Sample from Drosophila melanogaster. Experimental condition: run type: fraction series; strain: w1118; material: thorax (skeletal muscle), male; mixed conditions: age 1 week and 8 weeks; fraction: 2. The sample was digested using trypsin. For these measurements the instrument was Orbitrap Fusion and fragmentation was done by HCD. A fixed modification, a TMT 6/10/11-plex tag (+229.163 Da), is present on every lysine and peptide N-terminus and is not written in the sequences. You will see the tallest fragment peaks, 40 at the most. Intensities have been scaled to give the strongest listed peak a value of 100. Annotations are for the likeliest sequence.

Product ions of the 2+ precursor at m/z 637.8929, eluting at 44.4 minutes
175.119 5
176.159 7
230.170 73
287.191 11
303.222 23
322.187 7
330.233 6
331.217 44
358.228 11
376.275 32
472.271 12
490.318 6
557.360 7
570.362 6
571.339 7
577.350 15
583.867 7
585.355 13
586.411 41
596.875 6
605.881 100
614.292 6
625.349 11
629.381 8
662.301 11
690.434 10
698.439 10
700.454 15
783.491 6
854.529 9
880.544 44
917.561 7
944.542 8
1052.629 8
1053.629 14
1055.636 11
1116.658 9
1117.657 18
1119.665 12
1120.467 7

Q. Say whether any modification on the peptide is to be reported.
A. The answer is no.

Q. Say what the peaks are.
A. [(376.275, "y(1)"), (490.318, "y(2)"), (577.350, "y(3)"), (690.434, "y(4)"), (917.561, "y(6)"), (358.228, "b(1)"), (472.271, "b(2)"), (585.355, "b(3)"), (698.439, "b(4)"), (330.233, "a(1)"), (557.360, "a(3)"), (629.381, "p-NH3 2+"), (230.170, "intact tag")]

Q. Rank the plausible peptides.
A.
1. QNLLSNK (prob. 0.99)

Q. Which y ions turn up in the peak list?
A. y1, y2, y3, y4 and y6.

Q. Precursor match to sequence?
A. The m/z calculates to 637.8953, so the error is -3.7 ppm.

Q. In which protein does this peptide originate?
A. Combover, isoform A (cmb, Q9VU76), residues 1091 to 1097.